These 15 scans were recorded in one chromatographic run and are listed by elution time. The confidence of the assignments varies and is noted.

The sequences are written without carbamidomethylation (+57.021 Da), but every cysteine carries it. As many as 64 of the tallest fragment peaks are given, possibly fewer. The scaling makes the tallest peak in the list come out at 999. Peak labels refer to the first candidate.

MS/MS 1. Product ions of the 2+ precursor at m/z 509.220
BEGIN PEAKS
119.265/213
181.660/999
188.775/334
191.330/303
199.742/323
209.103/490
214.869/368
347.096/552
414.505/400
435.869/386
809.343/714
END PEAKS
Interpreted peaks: {"809.343": "y7", "209.103": "b2 +AH"}
Best match: AHMEEDTGK (weak, 60%)
Measured neutral mass: 1016.425 Da

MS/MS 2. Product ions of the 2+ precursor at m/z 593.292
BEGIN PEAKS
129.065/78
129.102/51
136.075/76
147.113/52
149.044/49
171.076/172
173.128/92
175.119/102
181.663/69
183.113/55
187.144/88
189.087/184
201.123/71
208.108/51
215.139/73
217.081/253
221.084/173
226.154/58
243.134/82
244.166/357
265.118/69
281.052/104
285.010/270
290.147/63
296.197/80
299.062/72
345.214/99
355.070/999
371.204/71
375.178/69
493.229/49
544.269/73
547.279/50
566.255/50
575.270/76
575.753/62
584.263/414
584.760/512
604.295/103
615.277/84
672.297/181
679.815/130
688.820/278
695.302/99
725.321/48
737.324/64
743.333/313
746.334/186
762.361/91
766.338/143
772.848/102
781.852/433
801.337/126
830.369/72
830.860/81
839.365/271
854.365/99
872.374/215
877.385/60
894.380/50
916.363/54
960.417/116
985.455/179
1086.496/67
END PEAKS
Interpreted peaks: {"147.113": "y1 +K", "371.204": "y3 +HS", "615.277": "y5 +ED", "672.297": "y6 +G", "743.333": "y7 +A", "872.374": "y8 +E", "985.455": "y9 +L", "493.229": "y9^2", "1086.496": "y10 +T", "201.123": "b2 +VT", "129.102": "y1-H2O", "725.321": "y7-H2O", "854.365": "y8-H2O", "183.113": "b2-H2O", "296.197": "b3-H2O", "173.128": "a2"}
Best match: VTLEAGEDHSK (very strong, 99%)
Share of listed intensity explained: 19%; Backbone bonds with an ion: 8 of 10; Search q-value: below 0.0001; Protein's organism: Mycobacterium tuberculosis; Measured neutral mass: 1184.569 Da; Residues whose order the peaks leave open: E7-D8, H9-S10
Another precursor seems to contribute: QPGHAEFEDR, charge 2, m/z 593.27; its peaks: y1 175.119, y2 290.147, y4 566.255, y5 695.302, y6 766.338, y8 960.417

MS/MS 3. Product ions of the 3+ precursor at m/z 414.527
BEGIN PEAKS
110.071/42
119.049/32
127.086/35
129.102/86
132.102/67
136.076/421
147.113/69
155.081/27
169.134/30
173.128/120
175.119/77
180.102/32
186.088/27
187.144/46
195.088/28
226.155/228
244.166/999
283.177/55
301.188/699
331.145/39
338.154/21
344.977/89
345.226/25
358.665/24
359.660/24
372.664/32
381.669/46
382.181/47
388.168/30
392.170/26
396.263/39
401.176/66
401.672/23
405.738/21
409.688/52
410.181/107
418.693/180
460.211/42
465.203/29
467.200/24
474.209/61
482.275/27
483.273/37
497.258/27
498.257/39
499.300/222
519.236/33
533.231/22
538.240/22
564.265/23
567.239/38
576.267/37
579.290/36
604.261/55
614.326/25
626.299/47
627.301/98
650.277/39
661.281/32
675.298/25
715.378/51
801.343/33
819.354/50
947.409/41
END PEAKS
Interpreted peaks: {"132.102": "y1 +L", "410.181": "b4", "467.200": "b5 +G", "604.261": "b6 +H", "661.281": "b7 +G", "331.145": "b7^2", "381.669": "b8^2 +T", "819.354": "b9 +G", "947.409": "b10 +Q", "474.209": "b10^2", "564.265": "y5-NH3", "392.170": "b4-H2O", "372.664": "b8-H2O^2", "801.343": "b9-H2O", "401.176": "b9-H2O^2", "401.672": "b9-NH3^2", "465.203": "b10-H2O^2", "576.267": "a6", "110.071": "immonium H", "136.076": "immonium Y"}
Best match: SGQHGHGTGQYL (very strong, 99%)
Share of listed intensity explained: 24%; Backbone bonds with an ion: 8 of 11; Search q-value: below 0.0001; Protein's organism: Mycobacterium tuberculosis; Measured neutral mass: 1240.559 Da; Residues whose order the peaks leave open: S1-H4

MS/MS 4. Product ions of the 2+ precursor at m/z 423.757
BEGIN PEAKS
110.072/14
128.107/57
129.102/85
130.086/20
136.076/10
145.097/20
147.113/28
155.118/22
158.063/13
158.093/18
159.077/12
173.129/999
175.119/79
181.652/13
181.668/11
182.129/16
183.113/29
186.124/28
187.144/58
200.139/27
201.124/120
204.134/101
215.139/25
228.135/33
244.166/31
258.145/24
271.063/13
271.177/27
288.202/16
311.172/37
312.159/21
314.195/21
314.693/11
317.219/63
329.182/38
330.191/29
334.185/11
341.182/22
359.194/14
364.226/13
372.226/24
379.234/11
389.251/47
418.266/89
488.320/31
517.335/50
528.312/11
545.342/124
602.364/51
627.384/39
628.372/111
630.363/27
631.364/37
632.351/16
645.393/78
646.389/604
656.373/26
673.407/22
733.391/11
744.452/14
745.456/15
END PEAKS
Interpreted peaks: {"175.119": "y1 +R", "288.202": "y2 +L", "389.251": "y3 +T", "488.320": "y4 +V", "545.342": "y5 +G", "646.389": "y6 +T", "745.456": "y7 +V", "201.124": "b2 +TV", "359.194": "b4 +TG", "158.093": "y1-NH3", "271.177": "y2-NH3", "372.226": "y3-NH3", "528.312": "y5-NH3", "628.372": "y6-H2O", "314.693": "y6-H2O^2", "364.226": "y7-H2O^2", "183.113": "b2-H2O", "341.182": "b4-H2O", "173.129": "a2", "159.077": "internal TG", "187.144": "internal TL-CO", "215.139": "internal TL", "258.145": "internal VTG"}
Best match: TVTGVTLR (very strong, 99%)
Share of listed intensity explained: 66%; Backbone bonds with an ion: 7 of 7; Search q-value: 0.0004; Protein's organism: Mycobacterium tuberculosis; Measured neutral mass: 845.499 Da; Residues whose order the peaks leave open: none
Another precursor seems to contribute: TVQVTLGK, charge 2, m/z 423.26; its peaks: y1 147.113, y2 204.134, y3 317.219, b3 329.182, y4 418.266, y5 517.335, y6 645.393

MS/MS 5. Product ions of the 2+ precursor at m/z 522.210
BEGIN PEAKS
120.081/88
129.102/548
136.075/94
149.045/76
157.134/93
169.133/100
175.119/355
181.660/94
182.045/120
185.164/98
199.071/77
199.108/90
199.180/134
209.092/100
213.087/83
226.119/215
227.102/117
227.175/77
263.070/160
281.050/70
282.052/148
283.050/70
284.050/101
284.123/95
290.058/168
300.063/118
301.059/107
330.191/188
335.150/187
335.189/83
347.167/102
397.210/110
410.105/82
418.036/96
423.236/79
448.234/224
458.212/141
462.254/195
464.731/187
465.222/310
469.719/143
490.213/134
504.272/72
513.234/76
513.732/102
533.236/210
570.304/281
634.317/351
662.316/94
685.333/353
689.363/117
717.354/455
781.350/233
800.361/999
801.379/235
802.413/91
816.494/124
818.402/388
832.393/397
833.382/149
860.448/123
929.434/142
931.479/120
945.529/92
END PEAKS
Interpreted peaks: {"175.119": "y1 +R", "335.150": "y2 +C", "448.234": "y3 +I", "634.317": "y4 +W", "781.350": "y5 +M[Oxidation]", "263.070": "b2 +DM[Oxidation]", "410.105": "b3 +M[Oxidation]", "717.354": "y5-CH4SO", "199.071": "b2-CH4SO", "490.213": "prec-CH4SO^2"}
Best match: DM[Oxidation]M[Oxidation]WICR (strong, 90%)
Share of listed intensity explained: 20%; Backbone bonds with an ion: 5 of 6; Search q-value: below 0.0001; Protein's organism: Mycobacterium tuberculosis; Measured neutral mass: 1042.405 Da; Residues whose order the peaks leave open: D1-M2

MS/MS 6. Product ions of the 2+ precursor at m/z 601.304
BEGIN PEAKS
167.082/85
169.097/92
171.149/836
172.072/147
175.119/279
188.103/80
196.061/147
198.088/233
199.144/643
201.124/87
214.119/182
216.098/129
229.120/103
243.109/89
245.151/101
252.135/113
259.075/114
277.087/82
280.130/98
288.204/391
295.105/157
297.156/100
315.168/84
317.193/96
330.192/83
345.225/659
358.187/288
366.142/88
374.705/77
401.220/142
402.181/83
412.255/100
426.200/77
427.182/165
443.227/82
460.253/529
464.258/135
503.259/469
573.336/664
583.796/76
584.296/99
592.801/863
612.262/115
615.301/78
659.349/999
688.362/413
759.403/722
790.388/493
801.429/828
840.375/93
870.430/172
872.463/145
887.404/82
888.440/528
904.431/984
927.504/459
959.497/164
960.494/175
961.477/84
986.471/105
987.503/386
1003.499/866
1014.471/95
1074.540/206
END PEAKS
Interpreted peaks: {"175.119": "y1 +R", "288.204": "y2 +I", "573.336": "y5 +AVD", "801.429": "y7 +PM", "401.220": "y7^2", "872.463": "y8 +A", "959.497": "y9 +S", "172.072": "b2 +GN", "243.109": "b3 +A", "960.494": "y9 13C"}
Best match: GNASAPMAVDIR (very strong, 99%)
Share of listed intensity explained: 17%; Backbone bonds with an ion: 7 of 11; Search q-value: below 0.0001; Protein's organism: Mycobacterium tuberculosis; Measured neutral mass: 1200.593 Da; Residues whose order the peaks leave open: G1-N2, P6-M7, A8-D10
Another precursor seems to contribute: VVVNMGVGEAAR, charge 2, m/z 601.32; its peaks: b2 199.144, y3 317.193, b4 412.255, y5 503.259, y7 659.349, y8 790.388, y9 904.431, y10 1003.499

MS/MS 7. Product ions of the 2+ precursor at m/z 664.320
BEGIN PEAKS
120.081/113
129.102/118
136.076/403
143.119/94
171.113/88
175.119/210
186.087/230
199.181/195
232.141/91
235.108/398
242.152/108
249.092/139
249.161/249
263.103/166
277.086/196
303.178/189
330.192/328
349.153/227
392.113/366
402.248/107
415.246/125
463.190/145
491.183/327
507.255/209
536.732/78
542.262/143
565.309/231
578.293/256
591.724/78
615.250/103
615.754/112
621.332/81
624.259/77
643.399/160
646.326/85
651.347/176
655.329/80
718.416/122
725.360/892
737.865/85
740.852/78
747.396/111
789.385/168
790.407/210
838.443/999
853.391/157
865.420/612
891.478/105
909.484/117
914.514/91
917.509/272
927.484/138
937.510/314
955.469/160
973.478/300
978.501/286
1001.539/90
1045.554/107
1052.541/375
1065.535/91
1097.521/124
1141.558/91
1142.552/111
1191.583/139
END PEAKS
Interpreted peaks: {"175.119": "y1 +R", "232.141": "y2 +G", "303.178": "y3 +A", "402.248": "y4 +V", "643.399": "y6 +QL", "891.478": "y8 +TM[Oxidation]", "978.501": "y9 +S", "1065.535": "y10 +S", "263.103": "b2 +DF", "914.514": "y9-CH4SO", "1001.539": "y10-CH4SO", "235.108": "a2", "120.081": "immonium F"}
Best match: DFSSTM[Oxidation]QLVAGR (strong, 90%)
Share of listed intensity explained: 16%; Backbone bonds with an ion: 8 of 11; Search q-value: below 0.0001; Protein's organism: Mycobacterium tuberculosis; Measured neutral mass: 1326.625 Da; Residues whose order the peaks leave open: D1-F2, T5-M6, Q7-L8
Another precursor seems to contribute: M[Oxidation]EDVIFAGTSSR, charge 2, m/z 664.81; its peaks: b2 277.086, b3 392.113, b4 491.183, y5 507.255, y6 578.293, y7 725.360, y8 838.443, y9 937.510, y10 1052.541

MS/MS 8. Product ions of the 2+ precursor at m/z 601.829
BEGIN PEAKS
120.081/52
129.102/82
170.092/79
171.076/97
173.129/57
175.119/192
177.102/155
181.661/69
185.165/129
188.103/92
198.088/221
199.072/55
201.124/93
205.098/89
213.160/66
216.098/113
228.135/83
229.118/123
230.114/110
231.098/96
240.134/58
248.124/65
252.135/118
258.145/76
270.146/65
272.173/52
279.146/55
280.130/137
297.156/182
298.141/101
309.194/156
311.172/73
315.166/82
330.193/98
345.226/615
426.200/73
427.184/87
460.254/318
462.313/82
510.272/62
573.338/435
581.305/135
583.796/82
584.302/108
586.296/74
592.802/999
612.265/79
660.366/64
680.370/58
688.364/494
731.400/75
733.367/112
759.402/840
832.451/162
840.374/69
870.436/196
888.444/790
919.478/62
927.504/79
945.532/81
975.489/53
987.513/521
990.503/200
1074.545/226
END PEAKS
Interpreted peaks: {"175.119": "y1 +R", "272.173": "y2 +P", "586.296": "y5 +ANE", "733.367": "y6 +F", "919.478": "y8 +SV", "990.503": "y9 +A", "213.160": "b2 +IV", "185.165": "a2", "120.081": "immonium F"}
Best match: IVASVFANEPR (strong, 90%)
Share of listed intensity explained: 9%; Backbone bonds with an ion: 6 of 10; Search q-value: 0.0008; Protein's organism: Mycobacterium tuberculosis; Measured neutral mass: 1201.643 Da; Residues whose order the peaks leave open: I1-V2, S4-V5, A7-E9

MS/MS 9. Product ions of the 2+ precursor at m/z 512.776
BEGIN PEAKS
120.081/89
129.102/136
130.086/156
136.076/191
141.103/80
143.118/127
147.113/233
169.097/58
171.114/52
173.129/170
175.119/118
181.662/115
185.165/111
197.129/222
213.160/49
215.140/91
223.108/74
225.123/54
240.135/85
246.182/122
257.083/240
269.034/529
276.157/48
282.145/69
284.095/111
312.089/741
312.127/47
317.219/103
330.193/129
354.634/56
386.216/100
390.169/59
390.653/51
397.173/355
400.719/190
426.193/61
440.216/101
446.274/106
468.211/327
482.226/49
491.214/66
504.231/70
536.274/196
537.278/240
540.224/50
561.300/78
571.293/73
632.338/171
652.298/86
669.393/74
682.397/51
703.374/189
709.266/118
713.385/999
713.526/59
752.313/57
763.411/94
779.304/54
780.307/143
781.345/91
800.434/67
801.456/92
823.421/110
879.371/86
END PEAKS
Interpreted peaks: {"175.119": "y1 +R", "446.274": "y4 +ASL", "561.300": "y5 +D", "632.338": "y6 +A", "703.374": "y7 +A", "800.434": "y8 +P", "400.719": "y8^2", "225.123": "b2 +[Gln->pyro-Glu]-QI", "197.129": "a2"}
Best match: [Gln->pyro-Glu]-QIPAADASLR (strong, 90%)
Share of listed intensity explained: 13%; Backbone bonds with an ion: 6 of 9; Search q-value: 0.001; Protein's organism: Mycobacterium tuberculosis; Measured neutral mass: 1023.537 Da; Residues whose order the peaks leave open: Q1-I2, A7-L9

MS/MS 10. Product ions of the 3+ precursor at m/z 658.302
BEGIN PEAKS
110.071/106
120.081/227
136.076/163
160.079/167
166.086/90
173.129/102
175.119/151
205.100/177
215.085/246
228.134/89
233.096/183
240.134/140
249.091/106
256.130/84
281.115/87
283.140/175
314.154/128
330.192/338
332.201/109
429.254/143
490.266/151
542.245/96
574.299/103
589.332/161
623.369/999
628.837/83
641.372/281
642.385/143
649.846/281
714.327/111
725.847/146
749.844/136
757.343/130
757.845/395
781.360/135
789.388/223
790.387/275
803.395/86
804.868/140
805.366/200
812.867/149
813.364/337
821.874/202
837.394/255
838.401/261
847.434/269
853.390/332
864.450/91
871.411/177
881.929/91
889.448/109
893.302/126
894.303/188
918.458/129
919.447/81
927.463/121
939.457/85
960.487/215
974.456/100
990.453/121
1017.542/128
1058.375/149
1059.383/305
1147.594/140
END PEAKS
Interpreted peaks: {"175.119": "y1 +R", "853.390": "y7", "990.453": "y8 +H", "757.343": "y13^2", "233.096": "b2 +MT", "789.388": "y7-CH4SO", "215.085": "b2-H2O", "314.154": "b3-H2O", "205.100": "a2", "110.071": "immonium H", "136.076": "immonium Y"}
Best match: MTVQSSVSYHPYEM[Oxidation]AAR (strong, 90%)
Share of listed intensity explained: 17%; Backbone bonds with an ion: 5 of 16; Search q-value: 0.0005; Protein's organism: Mycobacterium tuberculosis; Measured neutral mass: 1971.884 Da; Residues whose order the peaks leave open: M1-T2, V3-Q4, S5-Y9, P11-A16

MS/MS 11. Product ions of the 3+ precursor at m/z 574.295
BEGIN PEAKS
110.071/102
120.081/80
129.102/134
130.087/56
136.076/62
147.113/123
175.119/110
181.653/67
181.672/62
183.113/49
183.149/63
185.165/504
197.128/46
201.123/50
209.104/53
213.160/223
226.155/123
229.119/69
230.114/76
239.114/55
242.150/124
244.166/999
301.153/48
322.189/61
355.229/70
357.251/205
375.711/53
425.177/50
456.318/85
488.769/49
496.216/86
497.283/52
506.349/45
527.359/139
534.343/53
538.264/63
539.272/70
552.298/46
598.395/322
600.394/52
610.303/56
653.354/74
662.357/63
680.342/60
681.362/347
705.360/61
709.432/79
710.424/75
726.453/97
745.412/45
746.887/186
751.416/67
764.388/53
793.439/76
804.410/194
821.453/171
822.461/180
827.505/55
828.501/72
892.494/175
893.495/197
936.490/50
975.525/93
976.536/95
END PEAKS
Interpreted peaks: {"175.119": "y1 +R", "681.362": "y11^2", "746.887": "y12^2 +M", "229.119": "b2 +ID", "201.123": "a2", "136.076": "immonium Y"}
Best match: IDMPTREDQALIYR (strong, 90%)
Share of listed intensity explained: 11%; Backbone bonds with an ion: 3 of 13; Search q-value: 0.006; Protein's organism: Mycobacterium tuberculosis; Measured neutral mass: 1719.863 Da; Residues whose order the peaks leave open: I1-D2, P4-Y13
Another precursor seems to contribute: VLLAHTDAATQAAVLPK, charge 3, m/z 573.67; its peaks: y1 147.113, b2 213.160, y2 244.166, y3 357.251, y4 456.318, y5 527.359, b5 534.343, y6 598.395, y7 726.453, b8 821.453, y8 827.505, b9 892.494

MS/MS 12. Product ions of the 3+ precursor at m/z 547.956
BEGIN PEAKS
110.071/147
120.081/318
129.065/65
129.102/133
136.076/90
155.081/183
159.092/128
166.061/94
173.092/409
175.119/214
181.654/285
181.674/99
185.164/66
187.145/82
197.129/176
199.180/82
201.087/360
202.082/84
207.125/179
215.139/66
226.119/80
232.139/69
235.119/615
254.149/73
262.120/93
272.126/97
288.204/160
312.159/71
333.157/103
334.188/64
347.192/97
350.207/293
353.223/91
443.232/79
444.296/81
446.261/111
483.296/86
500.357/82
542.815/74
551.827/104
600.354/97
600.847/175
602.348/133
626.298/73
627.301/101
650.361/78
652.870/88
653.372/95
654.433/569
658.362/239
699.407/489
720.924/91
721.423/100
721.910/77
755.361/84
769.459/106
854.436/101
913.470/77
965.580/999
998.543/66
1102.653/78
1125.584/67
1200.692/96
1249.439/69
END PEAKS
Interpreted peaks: {"347.192": "y3 +AEK", "446.261": "y4 +V", "602.348": "y6 +GV", "699.407": "y7 +P", "350.207": "y7^2", "998.543": "y10 +GLE", "443.232": "b4", "129.102": "y1-H2O", "626.298": "b6-H2O", "197.129": "a2", "120.081": "immonium F"}
Best match: [Gln->pyro-Glu]-QIAFNSGLEPGVVAEK (strong, 90%)
Share of listed intensity explained: 20%; Backbone bonds with an ion: 6 of 15; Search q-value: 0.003; Protein's organism: Mycobacterium tuberculosis; Measured neutral mass: 1640.846 Da; Residues whose order the peaks leave open: Q1-F4, N5-S6, G7-E9, G11-V12, A14-K16
Another precursor seems to contribute: AEAAVPHPVDPIVLGR, charge 3, m/z 547.64; its peaks: y1 175.119, b2 201.087, y2 232.139, b3 272.126, y4 444.296, y6 654.433, y7 769.459, y9 965.580

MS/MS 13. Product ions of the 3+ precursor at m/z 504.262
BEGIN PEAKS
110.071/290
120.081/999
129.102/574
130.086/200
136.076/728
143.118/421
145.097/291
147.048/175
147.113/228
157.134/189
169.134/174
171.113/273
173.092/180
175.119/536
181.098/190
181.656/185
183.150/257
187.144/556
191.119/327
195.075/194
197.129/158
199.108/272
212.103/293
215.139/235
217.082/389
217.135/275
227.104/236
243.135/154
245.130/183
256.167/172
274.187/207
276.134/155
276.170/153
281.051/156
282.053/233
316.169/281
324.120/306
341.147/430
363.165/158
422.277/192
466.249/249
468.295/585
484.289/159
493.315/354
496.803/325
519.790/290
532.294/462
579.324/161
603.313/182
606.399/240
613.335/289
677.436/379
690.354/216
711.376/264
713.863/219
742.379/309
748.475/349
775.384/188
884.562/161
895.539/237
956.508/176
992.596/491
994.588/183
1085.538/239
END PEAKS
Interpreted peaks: {"175.119": "y1 +R", "532.294": "y4 +PLM[Oxidation]", "775.384": "y6 +DQ", "276.134": "b3 +AFG", "468.295": "y4-CH4SO", "711.376": "y12-H2O^2", "191.119": "a2", "120.081": "immonium F", "136.076": "immonium Y"}
Best match: AFGAYLIDQPLM[Oxidation]R (strong, 90%)
Share of listed intensity explained: 23%; Backbone bonds with an ion: 4 of 12; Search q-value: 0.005; Protein's organism: Mycobacterium tuberculosis; Measured neutral mass: 1509.764 Da; Residues whose order the peaks leave open: A1-G3, A4-I7, D8-Q9, P10-M12

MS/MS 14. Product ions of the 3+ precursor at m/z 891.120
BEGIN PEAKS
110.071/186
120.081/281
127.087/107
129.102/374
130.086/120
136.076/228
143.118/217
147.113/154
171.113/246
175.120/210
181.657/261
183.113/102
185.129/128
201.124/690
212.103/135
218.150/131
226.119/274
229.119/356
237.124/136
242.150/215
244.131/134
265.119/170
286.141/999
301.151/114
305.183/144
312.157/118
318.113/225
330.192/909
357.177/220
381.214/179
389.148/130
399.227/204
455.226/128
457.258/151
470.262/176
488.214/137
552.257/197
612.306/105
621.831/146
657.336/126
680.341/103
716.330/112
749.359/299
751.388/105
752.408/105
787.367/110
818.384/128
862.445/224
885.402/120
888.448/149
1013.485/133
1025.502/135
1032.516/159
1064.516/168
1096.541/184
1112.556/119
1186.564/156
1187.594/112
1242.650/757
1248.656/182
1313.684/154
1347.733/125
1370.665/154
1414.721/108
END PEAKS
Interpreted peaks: {"147.113": "y1 +K", "218.150": "y2 +A", "381.214": "y3 +Y", "888.448": "y8", "1032.516": "y10 +GS", "1242.650": "y12 +PL", "621.831": "y12^2", "1313.684": "y13 +A", "1414.721": "y14 +T", "229.119": "b2 +DL", "286.141": "b3 +G", "399.227": "b4 +L", "470.262": "b5 +A", "716.330": "b7 +MD", "787.367": "b8 +A", "129.102": "y1-H2O", "130.086": "y1-NH3", "201.124": "a2", "143.118": "internal LG-CO", "171.113": "internal LG", "185.129": "internal LA", "226.119": "internal AAT-H2O", "242.150": "internal GLA", "244.131": "internal AAT", "301.151": "internal AATG", "318.113": "internal AMD", "357.177": "internal DAVA", "389.148": "internal AMDA", "110.071": "immonium H", "136.076": "immonium Y"}
Best match: DLGLAMDAVAATGATAPLGSHAADIYAK (very strong, 99%)
Share of listed intensity explained: 55%; Backbone bonds with an ion: 14 of 27; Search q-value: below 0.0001; Protein's organism: Mycobacterium tuberculosis; Measured neutral mass: 2670.338 Da; Residues whose order the peaks leave open: D1-L2, M6-D7, V9-A14, P17-L18, G19-S20, H21-I25

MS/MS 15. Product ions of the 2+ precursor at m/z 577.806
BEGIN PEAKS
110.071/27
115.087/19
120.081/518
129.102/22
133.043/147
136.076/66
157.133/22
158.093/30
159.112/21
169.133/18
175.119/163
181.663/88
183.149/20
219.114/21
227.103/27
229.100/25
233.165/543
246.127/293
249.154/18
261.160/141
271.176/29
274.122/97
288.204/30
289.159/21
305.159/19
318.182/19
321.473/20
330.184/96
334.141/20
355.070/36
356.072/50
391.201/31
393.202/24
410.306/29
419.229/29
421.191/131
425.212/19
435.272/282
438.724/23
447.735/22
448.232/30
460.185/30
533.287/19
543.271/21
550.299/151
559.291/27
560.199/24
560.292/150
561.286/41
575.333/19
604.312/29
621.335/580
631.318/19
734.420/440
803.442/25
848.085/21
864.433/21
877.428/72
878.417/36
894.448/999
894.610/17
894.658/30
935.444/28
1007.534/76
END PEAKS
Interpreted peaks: {"175.119": "y1 +R", "288.204": "y2 +I", "435.272": "y3 +F", "550.299": "y4 +D", "621.335": "y5 +A", "734.420": "y6 +I", "894.448": "y7 +C", "1007.534": "y8 +L", "261.160": "b2 +FL", "421.191": "b3 +C", "158.093": "y1-NH3", "271.176": "y2-NH3", "604.312": "y5-NH3", "877.428": "y7-NH3", "438.724": "y7-H2O^2", "233.165": "a2", "246.127": "internal LC-CO", "274.122": "internal LC", "334.141": "internal ADF", "460.185": "internal CIAD", "120.081": "immonium F", "133.043": "immonium C(cam)"}
Best match: FLCIADFIR (very strong, 99%)
Share of listed intensity explained: 78%; Backbone bonds with an ion: 8 of 8; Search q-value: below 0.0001; Protein's organism: Mycobacterium tuberculosis; Measured neutral mass: 1153.597 Da; Residues whose order the peaks leave open: none

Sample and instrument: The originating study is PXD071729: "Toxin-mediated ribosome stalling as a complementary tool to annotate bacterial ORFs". The sample material stems from Mycobacterium tuberculosis H37Rv. Proteins were cut into peptides with trypsin. The experiment used Orbitrap Eclipse as its mass spectrometer.